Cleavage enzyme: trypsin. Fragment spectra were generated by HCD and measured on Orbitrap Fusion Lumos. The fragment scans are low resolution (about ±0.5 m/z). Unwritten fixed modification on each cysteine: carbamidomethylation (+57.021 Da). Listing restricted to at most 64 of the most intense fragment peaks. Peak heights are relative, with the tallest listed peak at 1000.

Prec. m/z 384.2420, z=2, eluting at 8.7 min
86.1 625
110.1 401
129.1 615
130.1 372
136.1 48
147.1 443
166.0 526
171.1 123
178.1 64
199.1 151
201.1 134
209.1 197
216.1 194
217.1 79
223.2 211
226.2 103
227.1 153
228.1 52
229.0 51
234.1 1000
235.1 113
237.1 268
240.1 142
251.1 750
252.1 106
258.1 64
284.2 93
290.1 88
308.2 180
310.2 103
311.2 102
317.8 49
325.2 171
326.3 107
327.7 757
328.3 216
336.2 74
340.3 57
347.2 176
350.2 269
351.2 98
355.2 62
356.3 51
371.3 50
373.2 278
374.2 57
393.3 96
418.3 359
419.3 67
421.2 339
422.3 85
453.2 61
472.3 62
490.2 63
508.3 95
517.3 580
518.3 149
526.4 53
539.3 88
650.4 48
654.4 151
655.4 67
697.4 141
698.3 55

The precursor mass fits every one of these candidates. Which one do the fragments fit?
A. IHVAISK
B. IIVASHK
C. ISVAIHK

A, which is IHVAISK. Ion matches (b and y): 11 for A, 8 for B and 8 for C.

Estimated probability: 0.99
Peak identities:
110.1 → imm H
129.1 → y1-H2O
147.1 → y1
216.1 → y2-H2O
223.2 → a2
234.1 → y2
251.1 → b2
327.7 → y6++
347.2 → y3
350.2 → b3
393.3 → a4
418.3 → y4
419.3 → y4 isotope
421.2 → b4
422.3 → b4 isotope
517.3 → y5
518.3 → y5 isotope
654.4 → y6
655.4 → y6 isotope